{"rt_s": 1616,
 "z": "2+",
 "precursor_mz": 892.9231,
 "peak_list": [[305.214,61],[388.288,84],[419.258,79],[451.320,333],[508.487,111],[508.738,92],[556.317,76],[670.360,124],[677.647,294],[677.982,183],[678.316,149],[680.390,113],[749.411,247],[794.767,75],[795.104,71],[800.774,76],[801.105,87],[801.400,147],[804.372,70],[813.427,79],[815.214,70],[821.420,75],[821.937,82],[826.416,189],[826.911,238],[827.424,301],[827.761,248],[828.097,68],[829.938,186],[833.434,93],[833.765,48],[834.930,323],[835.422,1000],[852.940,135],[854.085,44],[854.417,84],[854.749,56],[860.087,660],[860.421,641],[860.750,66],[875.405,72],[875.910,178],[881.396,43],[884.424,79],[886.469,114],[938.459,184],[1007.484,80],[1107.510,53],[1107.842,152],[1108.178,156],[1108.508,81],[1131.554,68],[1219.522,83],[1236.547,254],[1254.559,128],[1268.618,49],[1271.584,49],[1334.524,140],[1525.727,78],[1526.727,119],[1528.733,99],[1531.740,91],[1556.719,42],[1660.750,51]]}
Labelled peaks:
* 451.32 = y1
* 1236.55 = b8-H3PO4
* 749.41 = y4-H3PO4
* 938.46 = b5
* 801.40 = b4
* 1334.52 = b8
* 670.36 = b3
* 886.47 = y5-H3PO4
* 680.39 = y3
* 1007.48 = b6-H3PO4
* 419.26 = b1
* 556.32 = b2
* 1131.55 = y7-H3PO4
* 305.21 = intact tag
* 1268.62 = y8-H3PO4
Peptide candidates:
1. [TMTpro]-NHNMHS[Phospho]NDK[TMTpro] (firm, 99%)
Elemental formula: C58[13C]14H116N19[15N]4O25PS; Monoisotopic mass: 1783.8322 Da; Mass error: -0.3 ppm; Matched intensity: 22%; Bonds covered: 7 of 8; From protein: Kelch domain-containing protein, putative (PF3D7_1468100, Q8IKF6); Species: Plasmodium falciparum; Measured neutral mass: 1783.832 Da

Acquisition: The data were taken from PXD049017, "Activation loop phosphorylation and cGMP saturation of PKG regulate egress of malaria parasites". Taxonomy: Plasmodium falciparum 3D7. The digest was prepared with trypsin. These are CID spectra acquired on Orbitrap Eclipse.